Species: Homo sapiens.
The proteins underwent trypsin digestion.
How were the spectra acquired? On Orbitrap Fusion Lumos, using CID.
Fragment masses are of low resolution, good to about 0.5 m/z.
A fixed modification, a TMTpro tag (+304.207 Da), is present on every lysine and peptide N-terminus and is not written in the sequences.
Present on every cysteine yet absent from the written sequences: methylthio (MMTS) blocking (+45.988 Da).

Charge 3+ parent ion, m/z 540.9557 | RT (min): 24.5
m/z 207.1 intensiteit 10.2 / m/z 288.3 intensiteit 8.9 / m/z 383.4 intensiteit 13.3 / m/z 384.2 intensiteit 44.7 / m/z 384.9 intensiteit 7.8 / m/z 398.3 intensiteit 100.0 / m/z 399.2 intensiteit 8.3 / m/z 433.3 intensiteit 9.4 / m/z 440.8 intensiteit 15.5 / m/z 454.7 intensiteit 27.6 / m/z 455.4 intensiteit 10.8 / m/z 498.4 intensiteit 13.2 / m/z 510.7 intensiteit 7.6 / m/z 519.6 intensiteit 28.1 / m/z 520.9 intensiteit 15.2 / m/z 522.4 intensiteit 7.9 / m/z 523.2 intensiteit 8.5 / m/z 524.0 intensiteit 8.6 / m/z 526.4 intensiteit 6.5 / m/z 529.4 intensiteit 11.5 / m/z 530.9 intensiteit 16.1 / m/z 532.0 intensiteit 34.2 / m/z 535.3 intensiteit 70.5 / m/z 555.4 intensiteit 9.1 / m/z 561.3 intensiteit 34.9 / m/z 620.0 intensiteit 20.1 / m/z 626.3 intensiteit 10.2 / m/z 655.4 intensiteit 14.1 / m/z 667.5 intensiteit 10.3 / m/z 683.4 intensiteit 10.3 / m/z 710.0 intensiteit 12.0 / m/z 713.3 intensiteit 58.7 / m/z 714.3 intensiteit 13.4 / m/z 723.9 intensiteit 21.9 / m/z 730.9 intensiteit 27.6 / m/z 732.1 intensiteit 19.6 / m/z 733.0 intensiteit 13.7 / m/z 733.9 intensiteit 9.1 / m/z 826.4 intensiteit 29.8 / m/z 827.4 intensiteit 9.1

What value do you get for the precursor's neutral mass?
The value is 1619.845 Da, the product of (m/z − 1.00728) and 3.

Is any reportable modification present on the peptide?
None to report.

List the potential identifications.
QQPHISNEAHR
Certainty: 99%
Not ruled out: none

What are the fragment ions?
{"383.4": "y3", "626.3": "y5", "713.3": "y6", "826.4": "y7", "530.9": "y9++", "433.3": "b1", "561.3": "b2", "398.3": "b4++", "454.7": "b5++", "498.4": "b6++", "555.4": "b7++", "620.0": "b8++", "655.4": "b9++", "723.9": "b10++", "535.3": "p-H2O+++", "714.3": "y6 isotope", "827.4": "y7 isotope"}

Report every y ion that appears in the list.
y3, y5, y6, y7 and y9.

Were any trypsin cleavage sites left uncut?
There are none.